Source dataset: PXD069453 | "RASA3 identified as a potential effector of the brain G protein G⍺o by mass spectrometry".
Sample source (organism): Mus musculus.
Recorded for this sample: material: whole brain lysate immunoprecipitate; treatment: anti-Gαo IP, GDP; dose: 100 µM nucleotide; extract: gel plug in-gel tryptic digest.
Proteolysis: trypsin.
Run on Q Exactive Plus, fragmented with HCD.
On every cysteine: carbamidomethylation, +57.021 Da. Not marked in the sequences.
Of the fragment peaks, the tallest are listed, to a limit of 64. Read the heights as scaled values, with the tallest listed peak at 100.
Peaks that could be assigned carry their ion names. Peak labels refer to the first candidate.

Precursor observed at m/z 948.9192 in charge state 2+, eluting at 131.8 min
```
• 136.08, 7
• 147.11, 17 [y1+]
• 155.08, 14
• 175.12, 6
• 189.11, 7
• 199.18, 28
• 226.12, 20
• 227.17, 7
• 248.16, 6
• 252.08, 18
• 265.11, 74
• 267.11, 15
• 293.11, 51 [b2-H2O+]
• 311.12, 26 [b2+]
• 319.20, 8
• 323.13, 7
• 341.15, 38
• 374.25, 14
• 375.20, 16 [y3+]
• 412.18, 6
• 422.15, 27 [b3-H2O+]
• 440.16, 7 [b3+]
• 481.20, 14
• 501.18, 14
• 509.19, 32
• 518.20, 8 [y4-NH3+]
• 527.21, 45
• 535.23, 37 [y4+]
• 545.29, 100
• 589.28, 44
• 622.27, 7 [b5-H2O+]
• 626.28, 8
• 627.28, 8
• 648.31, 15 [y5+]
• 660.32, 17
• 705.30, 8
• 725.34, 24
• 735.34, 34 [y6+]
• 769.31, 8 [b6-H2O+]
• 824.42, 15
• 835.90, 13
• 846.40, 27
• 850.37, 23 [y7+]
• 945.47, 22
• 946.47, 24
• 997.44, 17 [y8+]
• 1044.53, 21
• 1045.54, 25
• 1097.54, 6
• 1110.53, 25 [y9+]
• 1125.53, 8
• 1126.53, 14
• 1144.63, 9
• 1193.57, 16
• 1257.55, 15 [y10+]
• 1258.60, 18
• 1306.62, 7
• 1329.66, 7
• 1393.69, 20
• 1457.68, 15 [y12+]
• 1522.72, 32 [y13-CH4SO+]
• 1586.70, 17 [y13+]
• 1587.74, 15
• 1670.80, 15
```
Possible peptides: {"[Acetyl]-MHESLM[Oxidation]LFDSICNNK": 0.75}
Observed mass: 1895.824 Da